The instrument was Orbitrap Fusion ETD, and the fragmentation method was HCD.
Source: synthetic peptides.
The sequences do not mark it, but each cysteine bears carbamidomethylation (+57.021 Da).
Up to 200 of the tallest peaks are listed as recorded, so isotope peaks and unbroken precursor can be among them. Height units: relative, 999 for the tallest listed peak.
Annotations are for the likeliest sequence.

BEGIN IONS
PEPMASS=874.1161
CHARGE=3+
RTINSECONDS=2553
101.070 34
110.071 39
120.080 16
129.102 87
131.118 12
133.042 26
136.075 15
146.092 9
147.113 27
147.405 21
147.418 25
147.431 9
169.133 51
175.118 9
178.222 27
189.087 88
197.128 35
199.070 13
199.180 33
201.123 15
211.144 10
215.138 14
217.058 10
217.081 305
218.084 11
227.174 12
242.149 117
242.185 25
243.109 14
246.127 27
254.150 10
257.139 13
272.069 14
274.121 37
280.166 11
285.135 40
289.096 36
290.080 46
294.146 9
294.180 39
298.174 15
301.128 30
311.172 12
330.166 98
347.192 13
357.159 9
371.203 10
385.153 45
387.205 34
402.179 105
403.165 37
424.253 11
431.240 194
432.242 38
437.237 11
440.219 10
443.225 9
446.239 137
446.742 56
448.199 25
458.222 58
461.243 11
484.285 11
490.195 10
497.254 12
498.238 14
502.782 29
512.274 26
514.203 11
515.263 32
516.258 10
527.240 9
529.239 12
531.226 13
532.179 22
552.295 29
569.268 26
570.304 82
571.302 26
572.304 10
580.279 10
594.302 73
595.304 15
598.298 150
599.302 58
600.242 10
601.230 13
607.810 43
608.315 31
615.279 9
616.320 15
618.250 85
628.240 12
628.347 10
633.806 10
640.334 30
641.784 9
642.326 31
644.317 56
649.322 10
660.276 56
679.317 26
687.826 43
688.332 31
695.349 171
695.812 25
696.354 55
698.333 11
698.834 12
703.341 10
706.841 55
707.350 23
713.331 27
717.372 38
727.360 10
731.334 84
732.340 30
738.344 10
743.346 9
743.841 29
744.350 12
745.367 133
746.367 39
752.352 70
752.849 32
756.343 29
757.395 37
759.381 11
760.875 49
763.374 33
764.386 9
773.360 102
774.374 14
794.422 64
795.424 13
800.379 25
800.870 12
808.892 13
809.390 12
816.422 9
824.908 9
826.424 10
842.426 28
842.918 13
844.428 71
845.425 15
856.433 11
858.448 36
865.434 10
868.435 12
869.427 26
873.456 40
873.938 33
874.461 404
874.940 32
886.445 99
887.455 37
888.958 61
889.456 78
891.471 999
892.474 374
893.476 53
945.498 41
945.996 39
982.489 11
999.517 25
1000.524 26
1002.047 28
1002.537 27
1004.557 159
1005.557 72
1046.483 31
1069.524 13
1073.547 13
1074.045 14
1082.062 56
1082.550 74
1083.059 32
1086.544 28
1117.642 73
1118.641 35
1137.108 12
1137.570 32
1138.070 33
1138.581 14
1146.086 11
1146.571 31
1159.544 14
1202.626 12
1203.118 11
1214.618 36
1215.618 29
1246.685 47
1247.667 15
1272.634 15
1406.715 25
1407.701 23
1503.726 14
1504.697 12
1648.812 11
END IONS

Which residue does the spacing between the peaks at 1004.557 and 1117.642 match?
The two peaks differ by 113.085; this matches leucine or isoleucine (L/I), residue mass 113.084.

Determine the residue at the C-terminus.
Lysine (K)

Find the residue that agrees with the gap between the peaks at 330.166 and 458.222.
The gap comes to 128.056. The residue that fits is glutamine (Q), residue mass 128.059.

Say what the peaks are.
y1 = 147.113, y2 = 294.180, y3 = 431.240, y4 = 594.302, y5 = 695.349, y6 = 794.422, y7 = 891.471, y7^2+ = 446.239, y8 = 1004.557, y8^2+ = 502.782, y9 = 1117.642, y10 = 1246.685, y11 = 1406.715, y13 = 1648.812, y13^2+ = 824.908, y14^2+ = 888.958, y15^2+ = 945.498, y16^2+ = 1002.047, y17^2+ = 1082.062, y18^2+ = 1146.086, y18^3+ = 764.386, y19^2+ = 1202.626, b2 = 217.081, b3 = 330.166, b4 = 458.222, b5 = 618.250, b6 = 731.334, b7 = 844.428, b9 = 1086.544, b10 = 1214.618, b10^2+ = 607.810, b11^2+ = 687.826, b12^2+ = 752.352, b13^2+ = 808.892, b14^2+ = 865.434, y1-H2O = 129.102, y7-H2O^2+ = 437.237, y12-NH3^2+ = 759.381, y17-NH3^2+ = 1073.547, y18-NH3^2+ = 1137.570, b2-H2O = 199.070, b4-H2O = 440.219, b5-H2O = 600.242, b5-NH3 = 601.230, b6-H2O = 713.331, b7-H2O = 826.424, b9-NH3 = 1069.524, b11-NH3^2+ = 679.317, b12-H2O^2+ = 743.346, b12-NH3^2+ = 743.841, b13-NH3^2+ = 800.379, b14-H2O^2+ = 856.433, a2 = 189.087, a6 = 703.341, a7 = 816.422, precursor-NH3^3+ = 868.435, int PV-CO = 169.133, int PV = 197.128, int II-CO = 199.180, int VT = 201.123, int LP = 211.144, int II = 227.174, int IQ = 242.149, int IK = 242.185, int NQ = 243.109, int CI-CO = 246.127, int HF-CO = 257.139, int CE-H2O = 272.069, int CI = 274.121, int PVT-H2O = 280.166, int HF = 285.135, int QC = 289.096, int CE = 290.080, int PVT = 298.174, int YH = 301.128, int KNQ = 371.203, int CEL-H2O = 385.153, int CII = 387.205, int IQC = 402.179, int CEL = 403.165, int YHF = 448.199, int PVTY = 461.243, int IKNQ = 484.285, int IQCI = 515.263, int EIQC = 531.226, int NQCE = 532.179, int PVTYH = 598.298, int PVTYHF = 745.367, imm Q = 101.070, imm H = 110.071, imm F = 120.080, imm C(cam) = 133.042, imm Y = 136.075, b2 isotope = 218.084, y3 isotope = 432.242, y7^2+ isotope = 446.742, int IQCI isotope = 516.258, y4 isotope = 595.304, int PVTYH isotope = 599.302, b10^2+ isotope = 608.315, b11^2+ isotope = 688.332, y5 isotope = 696.354, b6 isotope = 732.340, b12-NH3^2+ isotope = 744.350, int PVTYHF isotope = 746.367, b12^2+ isotope = 752.849, y6 isotope = 795.424, b13-NH3^2+ isotope = 800.870, b13^2+ isotope = 809.390, b7 isotope = 845.425, y14^2+ isotope = 889.456, y7 isotope = 892.474, y7 2nd isotope = 893.476, y15^2+ isotope = 945.996, y16^2+ isotope = 1002.537, y8 isotope = 1005.557, y17-NH3^2+ isotope = 1074.045, y17^2+ isotope = 1082.550, y17^2+ 2nd isotope = 1083.059, y9 isotope = 1118.641, y18-NH3^2+ isotope = 1138.070, y18-NH3^2+ 2nd isotope = 1138.581, y19^2+ isotope = 1203.118, b10 isotope = 1215.618, y11 isotope = 1407.701

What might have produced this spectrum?
SEIQCIIKNQCELLPVTYHFK (0.99)